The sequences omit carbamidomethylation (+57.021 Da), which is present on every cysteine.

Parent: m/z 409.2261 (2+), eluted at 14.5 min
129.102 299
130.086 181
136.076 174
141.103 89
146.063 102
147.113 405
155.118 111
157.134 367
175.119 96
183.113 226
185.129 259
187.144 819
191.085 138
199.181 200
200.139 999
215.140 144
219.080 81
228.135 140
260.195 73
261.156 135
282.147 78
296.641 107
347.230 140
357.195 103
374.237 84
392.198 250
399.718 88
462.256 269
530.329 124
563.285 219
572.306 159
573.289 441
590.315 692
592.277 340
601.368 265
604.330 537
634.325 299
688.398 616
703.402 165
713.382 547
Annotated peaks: 147.113 y1, 260.195 y2, 347.230 y3, 462.256 y4, 590.315 y5, 703.402 y6, 228.135 b2, 129.102 y1-H2O, 130.086 y1-NH3, 572.306 y5-H2O, 573.289 y5-NH3, 200.139 a2
Top candidate: NLQDSIK (prob. 0.99)
Monoisotopic mass: 816.4341 Da; Error: +4.3 ppm; Share of listed intensity explained: 38%; Bonds covered: 6 of 6; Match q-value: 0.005; Protein: Microtubule-actin cross-linking factor 1, isoforms 1/2/3/4 (Macf1, Q9QXZ0); Protein's organism: Mus musculus; Residues whose order the peaks leave open: none

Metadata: Derived from Mus musculus. The sample: material: primary myoblasts; genotype: floxed control (Tnf flox); time: 2 days differentiation; extract: nuclear protein fraction. The peptides result from digestion with trypsin. Acquisition: HCD on Orbitrap Exploris 480.